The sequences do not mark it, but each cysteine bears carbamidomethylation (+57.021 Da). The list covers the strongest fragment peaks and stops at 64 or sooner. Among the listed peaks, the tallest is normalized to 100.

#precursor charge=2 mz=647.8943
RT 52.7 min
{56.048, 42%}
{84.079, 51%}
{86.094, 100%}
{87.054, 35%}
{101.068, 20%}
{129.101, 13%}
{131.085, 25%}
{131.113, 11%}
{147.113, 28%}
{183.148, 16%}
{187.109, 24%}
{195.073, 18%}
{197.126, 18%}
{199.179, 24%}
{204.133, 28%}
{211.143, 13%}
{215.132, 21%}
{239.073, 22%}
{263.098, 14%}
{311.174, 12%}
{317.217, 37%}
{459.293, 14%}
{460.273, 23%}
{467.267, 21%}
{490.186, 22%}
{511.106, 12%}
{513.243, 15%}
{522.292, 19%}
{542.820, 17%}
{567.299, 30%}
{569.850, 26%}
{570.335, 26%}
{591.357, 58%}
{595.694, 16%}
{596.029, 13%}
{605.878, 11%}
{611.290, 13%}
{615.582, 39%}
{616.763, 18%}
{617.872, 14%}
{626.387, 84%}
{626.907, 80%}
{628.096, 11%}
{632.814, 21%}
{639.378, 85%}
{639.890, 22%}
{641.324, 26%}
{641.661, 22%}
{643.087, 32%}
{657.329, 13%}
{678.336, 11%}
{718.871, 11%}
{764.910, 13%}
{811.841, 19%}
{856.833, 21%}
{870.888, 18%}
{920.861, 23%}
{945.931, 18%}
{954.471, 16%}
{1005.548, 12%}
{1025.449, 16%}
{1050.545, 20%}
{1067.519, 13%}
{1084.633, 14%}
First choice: unidentified
Observed mass: 1293.774 Da

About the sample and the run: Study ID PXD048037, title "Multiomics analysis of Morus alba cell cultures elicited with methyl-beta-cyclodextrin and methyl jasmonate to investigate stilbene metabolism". Biological source: Morus alba. Sample details: material: suspension culture cells; extract: total protein, phenol extraction, tryptic digest. enzyme=trypsin. Measured on 6550 iFunnel Q-TOF LC/MS (CID).